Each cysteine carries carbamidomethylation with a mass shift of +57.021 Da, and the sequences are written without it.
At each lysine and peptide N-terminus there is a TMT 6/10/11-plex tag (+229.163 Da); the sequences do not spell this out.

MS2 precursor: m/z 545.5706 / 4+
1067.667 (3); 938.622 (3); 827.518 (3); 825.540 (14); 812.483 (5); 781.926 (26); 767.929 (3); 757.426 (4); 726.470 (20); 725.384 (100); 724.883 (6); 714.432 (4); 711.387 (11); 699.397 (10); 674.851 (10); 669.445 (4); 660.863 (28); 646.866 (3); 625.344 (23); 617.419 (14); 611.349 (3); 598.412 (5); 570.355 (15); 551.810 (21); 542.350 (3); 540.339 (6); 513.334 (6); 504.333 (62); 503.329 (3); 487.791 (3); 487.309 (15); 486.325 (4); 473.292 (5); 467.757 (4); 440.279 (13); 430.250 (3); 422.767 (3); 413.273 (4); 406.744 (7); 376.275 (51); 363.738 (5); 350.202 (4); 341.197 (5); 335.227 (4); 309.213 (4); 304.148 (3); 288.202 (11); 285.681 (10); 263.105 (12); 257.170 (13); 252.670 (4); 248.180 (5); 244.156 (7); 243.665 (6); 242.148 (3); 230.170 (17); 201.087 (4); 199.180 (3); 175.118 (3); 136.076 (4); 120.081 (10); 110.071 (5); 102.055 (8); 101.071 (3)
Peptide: QEKEEFAELLQK
Confidence: 99%
Monoisotopic mass: 2178.2505 Da; Share of listed intensity explained: 60%; Order taken from the database: Q1-K3
Fragment assignments: 376.275 = y1, 504.333 = y2, 252.670 = y2++, 617.419 = y3, 309.213 = y3++, 422.767 = b3++, 551.810 = b5++, 625.344 = b6++, 660.863 = b7++, 725.384 = b8++, 781.926 = b9++, 486.325 = y2-H2O, 487.309 = y2-NH3, 244.156 = y2-NH3++, 201.087 = int AE, 242.148 = int LQ, 101.071 = immonium Q, 102.055 = immonium E, 120.081 = immonium F, 230.170 = intact tag

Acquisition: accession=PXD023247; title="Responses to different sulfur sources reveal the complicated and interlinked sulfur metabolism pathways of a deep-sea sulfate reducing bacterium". The sample under study is from Oceanidesulfovibrio marinus. Experimental condition: run type: fraction series; strain: CS1; material: cells. Protease for the digest: trypsin. Instrument: Q Exactive Plus, HCD.